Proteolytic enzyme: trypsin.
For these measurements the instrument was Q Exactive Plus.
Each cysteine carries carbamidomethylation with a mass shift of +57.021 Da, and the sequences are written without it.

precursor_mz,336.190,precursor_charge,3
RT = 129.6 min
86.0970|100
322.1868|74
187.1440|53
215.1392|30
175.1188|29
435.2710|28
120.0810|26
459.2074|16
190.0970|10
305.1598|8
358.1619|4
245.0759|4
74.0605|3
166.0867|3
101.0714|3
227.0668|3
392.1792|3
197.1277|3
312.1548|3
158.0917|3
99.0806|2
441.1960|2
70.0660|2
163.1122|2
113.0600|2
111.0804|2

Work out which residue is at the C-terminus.
Arginine, symbol R.

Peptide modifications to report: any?
No modifications to list.

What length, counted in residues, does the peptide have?
Number of residues: 8.

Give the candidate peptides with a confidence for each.
TLEDILFR
Reliability: 0.99

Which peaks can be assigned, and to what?
m/z 74.06: a1+
m/z 86.10: immonium L/I
m/z 120.08: immonium F
m/z 158.09: y1-NH3+
m/z 175.12: y1+
m/z 187.14: a2+
m/z 197.13: b2-H2O+
m/z 215.14: b2+
m/z 227.07: internal ED-H2O
m/z 245.08: internal ED
m/z 305.16: y2-NH3+
m/z 322.19: y2+
m/z 358.16: internal LED
m/z 435.27: y3+
m/z 441.20: b4-H2O+
m/z 459.21: b4+

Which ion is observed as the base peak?
The peak at m/z 86.0970 is assigned to immonium L/I, which represents the immonium ion of leucine or isoleucine.

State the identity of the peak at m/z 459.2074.
Peak m/z 459.2074 -> b4+: the first 4 residues (TLED), charge 1+.

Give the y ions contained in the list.
y1, y2 and y3.